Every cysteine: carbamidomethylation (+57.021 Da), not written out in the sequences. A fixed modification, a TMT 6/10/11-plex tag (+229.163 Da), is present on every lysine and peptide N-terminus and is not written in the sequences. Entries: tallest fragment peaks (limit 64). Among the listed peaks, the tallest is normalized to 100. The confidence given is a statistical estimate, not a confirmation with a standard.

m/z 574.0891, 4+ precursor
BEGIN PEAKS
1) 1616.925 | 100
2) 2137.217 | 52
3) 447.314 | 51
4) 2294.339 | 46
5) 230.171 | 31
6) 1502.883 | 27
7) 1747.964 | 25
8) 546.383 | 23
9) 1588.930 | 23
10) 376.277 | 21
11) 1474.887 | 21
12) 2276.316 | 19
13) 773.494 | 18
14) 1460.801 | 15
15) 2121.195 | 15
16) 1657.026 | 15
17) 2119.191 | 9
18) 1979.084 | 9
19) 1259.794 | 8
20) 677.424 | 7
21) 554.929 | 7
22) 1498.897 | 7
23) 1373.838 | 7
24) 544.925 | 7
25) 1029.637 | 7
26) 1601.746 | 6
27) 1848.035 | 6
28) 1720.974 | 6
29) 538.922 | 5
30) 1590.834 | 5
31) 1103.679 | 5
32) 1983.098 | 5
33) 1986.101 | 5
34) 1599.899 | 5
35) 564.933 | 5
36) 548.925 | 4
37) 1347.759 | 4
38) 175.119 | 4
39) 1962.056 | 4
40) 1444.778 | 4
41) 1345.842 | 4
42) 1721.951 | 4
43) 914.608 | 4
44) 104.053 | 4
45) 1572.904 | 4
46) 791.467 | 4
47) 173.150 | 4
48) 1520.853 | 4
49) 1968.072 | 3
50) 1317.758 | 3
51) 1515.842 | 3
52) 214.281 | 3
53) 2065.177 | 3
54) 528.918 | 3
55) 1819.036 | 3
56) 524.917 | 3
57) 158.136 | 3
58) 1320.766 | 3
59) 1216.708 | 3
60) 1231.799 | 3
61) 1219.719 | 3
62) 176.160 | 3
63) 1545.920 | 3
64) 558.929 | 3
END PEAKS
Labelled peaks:
376.277  y1 +K
447.314  y2 +A
546.383  y3 +V
677.424  y4 +M
791.467  y5 +N
1520.853  y9
773.494  b3 +AKD
1259.794  b5 +KE
1373.838  b6 +N
1502.883  b7 +E
1616.925  b8 +N
1747.964  b9 +M
1599.899  b8-NH3
1231.799  a5
1345.842  a6
1474.887  a7
1588.930  a8
104.053  Imm-M
230.171  whole tag
Best hit: AKDKENENMVAK
Match confidence: confident
Theoretical neutral mass: 2292.3283 Da
Mass error: -0.4 ppm
Matched intensity: 53%
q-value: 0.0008
Taxon: Homo sapiens
Neutral mass: 2292.327 Da
Residues the ladder does not order: A1-D3, K4-E5

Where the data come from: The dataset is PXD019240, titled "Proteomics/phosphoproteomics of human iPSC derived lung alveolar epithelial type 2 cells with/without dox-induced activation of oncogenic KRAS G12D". Species: Homo sapiens. Recorded for this sample: strain: iPSC line with NKX2-1 GFP and SFTPC tdTomato reporters; material: iPSC-derived alveolar epithelial type 2 cells; genotype: doxycycline-inducible KRAS G12D in AAVS1; extract: whole proteome; tmt mix: doxycycline vs vehicle. Digestion of the proteins employed trypsin. MS used: Q Exactive HF-X. Processing: isotope clusters collapsed and converted to charge 1; other peaks left as measured.